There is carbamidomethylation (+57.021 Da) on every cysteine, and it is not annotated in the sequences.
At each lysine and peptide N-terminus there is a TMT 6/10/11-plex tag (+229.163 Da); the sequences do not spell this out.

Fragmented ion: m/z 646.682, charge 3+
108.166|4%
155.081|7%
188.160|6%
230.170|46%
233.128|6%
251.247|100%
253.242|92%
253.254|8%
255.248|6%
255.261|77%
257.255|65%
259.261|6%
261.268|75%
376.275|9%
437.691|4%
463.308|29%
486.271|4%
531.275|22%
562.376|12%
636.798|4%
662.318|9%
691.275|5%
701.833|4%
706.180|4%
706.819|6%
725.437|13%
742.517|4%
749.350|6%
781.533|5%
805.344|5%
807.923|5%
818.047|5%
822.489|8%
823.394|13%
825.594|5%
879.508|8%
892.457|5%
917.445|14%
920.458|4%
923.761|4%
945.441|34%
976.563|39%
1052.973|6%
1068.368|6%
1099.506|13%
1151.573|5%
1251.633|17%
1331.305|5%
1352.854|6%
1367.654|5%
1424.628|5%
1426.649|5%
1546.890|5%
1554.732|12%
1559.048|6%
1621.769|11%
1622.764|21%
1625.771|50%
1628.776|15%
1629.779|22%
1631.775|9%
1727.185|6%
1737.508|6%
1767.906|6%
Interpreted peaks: 230.170 cleaved tag; 376.275 y1; 463.308 y2; 531.275 b2; 562.376 y3; 662.318 b3; 725.437 y4; 749.350 b4; 822.489 y5; 879.508 y6; 945.441 b6-NH3; 976.563 y7; 1099.506 b8-NH3
First choice: WDMSGRPGPYVSK (prob. 99%)
PTMs: only the fixed ones
Formula: C82[13C]8H138N20[15N]2O23S
Theoretical neutral mass: 1937.0235 Da
Backbone bonds with an ion: 10 of 12
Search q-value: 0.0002
Protein: Uncharacterized protein (MGAL_10B021404, A0A8B6H4Z9)
Species: Mytilus galloprovincialis
Neutral mass: 1937.024 Da
Stretches of unproven order: W1-D2, G5-R6

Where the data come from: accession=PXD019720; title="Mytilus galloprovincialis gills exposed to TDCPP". Species: Mytilus galloprovincialis. Recorded for this sample: run type: fraction series; material: gills; mixed conditions: control, solvent control (acetone) and TDCPP 10 µg/L at 7 and 28 days; extract: high pH reversed-phase peptide fraction; fraction: fraction 7. Protease: trypsin. The peptides were measured on LTQ Orbitrap Elite.